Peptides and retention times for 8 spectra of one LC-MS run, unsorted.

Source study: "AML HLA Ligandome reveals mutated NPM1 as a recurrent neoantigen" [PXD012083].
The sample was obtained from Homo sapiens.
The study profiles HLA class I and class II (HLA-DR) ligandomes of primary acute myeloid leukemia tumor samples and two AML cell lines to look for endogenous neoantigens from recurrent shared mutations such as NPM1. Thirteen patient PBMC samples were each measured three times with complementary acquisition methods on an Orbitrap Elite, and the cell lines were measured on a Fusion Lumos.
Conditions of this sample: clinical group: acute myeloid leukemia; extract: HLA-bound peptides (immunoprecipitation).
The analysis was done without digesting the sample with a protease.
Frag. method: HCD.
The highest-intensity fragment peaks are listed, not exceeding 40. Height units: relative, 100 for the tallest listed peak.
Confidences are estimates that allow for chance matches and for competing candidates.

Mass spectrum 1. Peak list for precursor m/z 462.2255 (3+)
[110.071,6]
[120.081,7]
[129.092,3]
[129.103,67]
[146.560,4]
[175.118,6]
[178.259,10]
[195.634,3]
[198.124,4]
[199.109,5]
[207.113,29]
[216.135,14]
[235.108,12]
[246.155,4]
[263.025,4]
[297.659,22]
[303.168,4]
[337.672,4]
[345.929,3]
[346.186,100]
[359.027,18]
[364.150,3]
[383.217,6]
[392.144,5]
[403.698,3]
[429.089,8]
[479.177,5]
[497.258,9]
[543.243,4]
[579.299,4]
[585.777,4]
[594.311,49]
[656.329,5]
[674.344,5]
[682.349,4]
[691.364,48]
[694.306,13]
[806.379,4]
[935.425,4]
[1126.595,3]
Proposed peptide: SKSFEDPPNHAR
ID confidence: 0.99
Fragment ions: 175.118 (y1 +R), 246.155 (y2 +A), 383.217 (y3 +H), 497.258 (y4 +N), 594.311 (y5 +P), 297.659 (y5++), 691.364 (y6 +P), 346.186 (y6++), 806.379 (y7 +D), 403.698 (y7++), 935.425 (y8 +E), 216.135 (b2 +SK), 303.168 (b3 +S), 694.306 (b6 +FED), 674.344 (y6-NH3), 337.672 (y6-NH3++), 198.124 (b2-H2O), 199.109 (b2-NH3), 207.113 (internal SF-CO), 235.108 (internal SF), 364.150 (internal SFE), 392.144 (internal FED), 479.177 (internal SFED), 110.071 (immonium H), 120.081 (immonium F)
RT: 21.7 min

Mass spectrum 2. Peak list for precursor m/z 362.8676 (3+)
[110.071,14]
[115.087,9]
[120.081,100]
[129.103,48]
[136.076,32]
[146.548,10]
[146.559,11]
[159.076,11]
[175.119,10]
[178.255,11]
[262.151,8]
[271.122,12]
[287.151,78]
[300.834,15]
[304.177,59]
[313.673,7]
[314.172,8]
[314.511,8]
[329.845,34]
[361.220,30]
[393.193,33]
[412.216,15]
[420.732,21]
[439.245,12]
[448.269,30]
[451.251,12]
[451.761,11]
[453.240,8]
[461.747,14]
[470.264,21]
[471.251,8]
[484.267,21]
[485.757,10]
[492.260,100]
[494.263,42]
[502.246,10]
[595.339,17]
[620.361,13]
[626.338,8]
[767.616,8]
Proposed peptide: FRYKMRSV
ID confidence: 0.99
Fragment ions: 361.220 (y3 +RSV), 492.260 (y4 +M), 620.361 (y5 +K), 470.264 (y7++ +RY), 304.177 (b2 +FR), 595.339 (b4 +YK), 461.747 (y7-NH3++), 287.151 (b2-NH3), 439.245 (a3), 448.269 (internal RYK), 120.081 (immonium F), 136.076 (immonium Y)
RT: 37.9 min

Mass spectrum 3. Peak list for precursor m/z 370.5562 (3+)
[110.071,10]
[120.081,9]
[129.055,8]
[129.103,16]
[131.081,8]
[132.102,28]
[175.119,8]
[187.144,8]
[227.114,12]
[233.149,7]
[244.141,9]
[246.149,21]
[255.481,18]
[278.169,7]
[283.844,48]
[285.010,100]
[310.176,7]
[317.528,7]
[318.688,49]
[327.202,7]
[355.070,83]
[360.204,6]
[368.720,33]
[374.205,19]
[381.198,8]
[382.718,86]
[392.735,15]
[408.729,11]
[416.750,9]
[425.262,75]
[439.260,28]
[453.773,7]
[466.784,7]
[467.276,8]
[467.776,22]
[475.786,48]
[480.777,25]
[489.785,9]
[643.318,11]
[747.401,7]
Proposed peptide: SRHVRQLTI
ID confidence: 0.99
Fragment ions: 132.102 (y1 +I), 233.149 (y2 +T), 244.141 (b2 +SR), 381.198 (b3 +H), 318.688 (b5++ +VR), 382.718 (b6++ +Q), 439.260 (b7++ +L), 489.785 (b8++ +T), 227.114 (b2-NH3), 310.176 (b5-NH3++), 747.401 (b6-NH3), 374.205 (b6-NH3++), 480.777 (b8-H2O++), 110.071 (immonium H)
RT: 33.2 min

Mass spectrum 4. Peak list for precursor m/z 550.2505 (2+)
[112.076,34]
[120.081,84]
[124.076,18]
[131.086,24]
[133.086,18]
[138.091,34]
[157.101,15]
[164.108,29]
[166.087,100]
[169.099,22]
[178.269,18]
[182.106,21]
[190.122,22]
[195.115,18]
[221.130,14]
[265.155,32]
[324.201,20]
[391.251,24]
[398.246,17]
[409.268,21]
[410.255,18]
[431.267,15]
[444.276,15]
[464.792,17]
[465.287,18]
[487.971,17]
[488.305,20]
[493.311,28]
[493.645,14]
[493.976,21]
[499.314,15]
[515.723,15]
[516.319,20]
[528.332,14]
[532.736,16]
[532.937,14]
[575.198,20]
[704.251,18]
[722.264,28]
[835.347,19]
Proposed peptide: NEDDTFLVF
ID confidence: 0.85
Also possible: DDTFENLVF (0.10)
The evidence is split between these peptides.
Fragment ions (top candidate): 166.087 (y1 +F), 265.155 (y2 +V), 575.198 (b5), 722.264 (b6 +F), 835.347 (b7 +L), 704.251 (b6-H2O), 120.081 (immonium F)
RT: 100.3 min

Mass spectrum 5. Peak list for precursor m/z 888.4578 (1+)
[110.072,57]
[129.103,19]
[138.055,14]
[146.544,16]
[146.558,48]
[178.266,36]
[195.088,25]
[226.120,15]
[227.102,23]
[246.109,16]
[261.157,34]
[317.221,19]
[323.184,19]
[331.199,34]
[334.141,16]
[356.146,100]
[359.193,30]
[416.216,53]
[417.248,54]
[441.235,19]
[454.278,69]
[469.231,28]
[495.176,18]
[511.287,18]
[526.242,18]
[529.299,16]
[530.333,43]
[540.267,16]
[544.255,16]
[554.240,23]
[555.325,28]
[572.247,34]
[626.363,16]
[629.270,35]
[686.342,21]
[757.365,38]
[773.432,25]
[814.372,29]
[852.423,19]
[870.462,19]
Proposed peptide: DFATHGKL
ID confidence: 0.99
Fragment ions: 317.221 (y3 +GKL), 454.278 (y4 +H), 555.325 (y5 +T), 626.363 (y6 +A), 773.432 (y7 +F), 334.141 (b3 +DFA), 572.247 (b5 +TH), 629.270 (b6 +G), 757.365 (b7 +K), 554.240 (b5-H2O), 544.255 (a5), 323.184 (internal HGK), 110.072 (immonium H)
RT: 38.7 min

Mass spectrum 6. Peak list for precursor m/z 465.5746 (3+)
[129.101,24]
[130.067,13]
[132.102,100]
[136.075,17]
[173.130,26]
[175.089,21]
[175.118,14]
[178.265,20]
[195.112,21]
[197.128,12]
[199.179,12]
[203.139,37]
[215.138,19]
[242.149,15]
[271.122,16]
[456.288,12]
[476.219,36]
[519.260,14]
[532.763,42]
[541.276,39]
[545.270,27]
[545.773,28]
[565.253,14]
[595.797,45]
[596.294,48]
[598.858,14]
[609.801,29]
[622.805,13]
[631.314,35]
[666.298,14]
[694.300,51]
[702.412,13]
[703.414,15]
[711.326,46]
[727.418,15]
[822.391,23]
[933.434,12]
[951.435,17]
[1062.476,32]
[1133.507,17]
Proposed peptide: MRYNEKELQAL
ID confidence: 0.99
Fragment ions: 132.102 (y1 +L), 203.139 (y2 +A), 565.253 (b4), 694.300 (b5 +E), 822.391 (b6 +K), 951.435 (b7 +E), 476.219 (b7++), 532.763 (b8++ +L), 545.773 (y9-NH3++), 271.122 (b2-NH3), 933.434 (b7-H2O), 666.298 (a5), 136.075 (immonium Y)
RT: 58.6 min

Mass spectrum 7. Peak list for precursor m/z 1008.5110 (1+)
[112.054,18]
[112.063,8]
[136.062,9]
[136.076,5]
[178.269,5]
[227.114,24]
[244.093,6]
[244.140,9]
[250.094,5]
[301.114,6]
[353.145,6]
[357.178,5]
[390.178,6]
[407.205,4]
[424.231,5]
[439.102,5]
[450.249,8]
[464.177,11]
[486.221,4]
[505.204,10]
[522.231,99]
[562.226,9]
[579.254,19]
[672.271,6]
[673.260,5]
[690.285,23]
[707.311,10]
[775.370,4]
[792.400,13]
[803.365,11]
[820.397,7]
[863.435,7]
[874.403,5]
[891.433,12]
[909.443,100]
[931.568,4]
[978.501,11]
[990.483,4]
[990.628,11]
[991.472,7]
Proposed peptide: SRYDGQIAV
ID confidence: 0.99
Fragment ions: 244.140 (b2 +SR), 407.205 (b3 +Y), 522.231 (b4 +D), 579.254 (b5 +G), 707.311 (b6 +Q), 820.397 (b7 +I), 891.433 (b8 +A), 505.204 (b4-NH3), 562.226 (b5-NH3), 690.285 (b6-NH3), 803.365 (b7-NH3), 874.403 (b8-NH3), 792.400 (a7), 863.435 (a8), 301.114 (internal DGQ), 464.177 (internal YDGQ), 136.076 (immonium Y)
RT: 49.1 min

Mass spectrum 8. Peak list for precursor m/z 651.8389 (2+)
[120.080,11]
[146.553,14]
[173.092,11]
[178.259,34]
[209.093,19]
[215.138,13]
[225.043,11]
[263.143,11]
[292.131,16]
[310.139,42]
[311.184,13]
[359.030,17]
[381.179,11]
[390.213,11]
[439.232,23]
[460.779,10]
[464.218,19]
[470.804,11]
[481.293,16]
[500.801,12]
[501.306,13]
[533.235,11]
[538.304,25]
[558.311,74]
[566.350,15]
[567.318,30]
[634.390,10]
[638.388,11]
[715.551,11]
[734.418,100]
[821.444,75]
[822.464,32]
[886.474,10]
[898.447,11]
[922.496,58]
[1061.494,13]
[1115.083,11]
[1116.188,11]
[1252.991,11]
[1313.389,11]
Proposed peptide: (pyro)-QPTATSPVVYTR
ID confidence: 0.99
Fragment ions: 439.232 (y3 +YTR), 538.304 (y4 +V), 734.418 (y6 +PV), 821.444 (y7 +S), 922.496 (y8 +T), 209.093 (b2 +(pyro)-QP), 310.139 (b3 +T), 381.179 (b4 +A), 292.131 (b3-H2O), 464.218 (b5-H2O), 173.092 (internal TA)
RT: 58.7 min